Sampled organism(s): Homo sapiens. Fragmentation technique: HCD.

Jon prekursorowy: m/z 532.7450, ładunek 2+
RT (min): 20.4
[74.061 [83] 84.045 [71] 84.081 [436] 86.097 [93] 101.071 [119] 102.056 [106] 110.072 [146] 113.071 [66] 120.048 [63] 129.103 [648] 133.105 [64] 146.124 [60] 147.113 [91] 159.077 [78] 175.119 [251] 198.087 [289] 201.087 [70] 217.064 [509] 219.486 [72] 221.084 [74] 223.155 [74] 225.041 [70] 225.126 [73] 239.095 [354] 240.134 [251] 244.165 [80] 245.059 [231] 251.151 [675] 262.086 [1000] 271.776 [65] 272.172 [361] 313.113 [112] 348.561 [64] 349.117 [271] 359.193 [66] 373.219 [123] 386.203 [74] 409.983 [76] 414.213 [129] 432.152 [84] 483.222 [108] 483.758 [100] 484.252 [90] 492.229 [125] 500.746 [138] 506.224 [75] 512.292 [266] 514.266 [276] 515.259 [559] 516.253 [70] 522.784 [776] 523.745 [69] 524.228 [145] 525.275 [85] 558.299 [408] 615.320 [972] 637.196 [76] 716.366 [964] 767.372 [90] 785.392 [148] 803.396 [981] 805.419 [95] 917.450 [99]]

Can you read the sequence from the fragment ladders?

The precursor's neutral mass is 1063.475 Da, given m/z 532.7450 and charge 2+.

y ladder from the C-terminus, baseline water + proton = 19.018:
y1 175.119: +156.101 = R
y2 272.172: +97.053 = P
y3 373.219: +101.047 = T
y5 558.299: +185.080 = possibly A + N, or G + Q
y6 615.320: +57.021 = G
y7 716.366: +101.046 = T
y8 803.396: +87.030 = S
y9 917.450: +114.054 = N
Spacing between the final y ion and MH+: 147.03 = M(+15.99)

b series | from N-terminus | start H+ (1.007):
b2 262.086: +261.079 = possibly C(+57.02) + T, or M(+15.99) + N
b3 349.117: +87.031 = S

These steps get as far as M(+15.99)NSTG<gap 185.080>TPR, leaving the gaps open.

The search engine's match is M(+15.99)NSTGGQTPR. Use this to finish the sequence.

Gap 185.080 -> GQ (185.080)
Its calculated mass is 1063.472 Da, and the precursor gives 1063.475.

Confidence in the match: near certain
Peaks accounted for:
175.12 → y1 +R
272.17 → y2 +P
373.22 → y3 +T
558.30 → y5 +GQ
615.32 → y6 +G
716.37 → y7 +T
803.40 → y8 +S
917.45 → y9 +N
262.09 → b2 +M(+15.99)N
349.12 → b3 +S
484.25 → y4-NH3
785.39 → y8-H2O
198.09 → b2-CH4SO
245.06 → b2-NH3
432.15 → b4-H2O
120.05 → a1
500.75 → p-CH4SO(2+)
524.23 → p-NH3(2+)
159.08 → int(TG)
74.06 → immonium T
84.05 → immonium Q-NH3
101.07 → immonium Q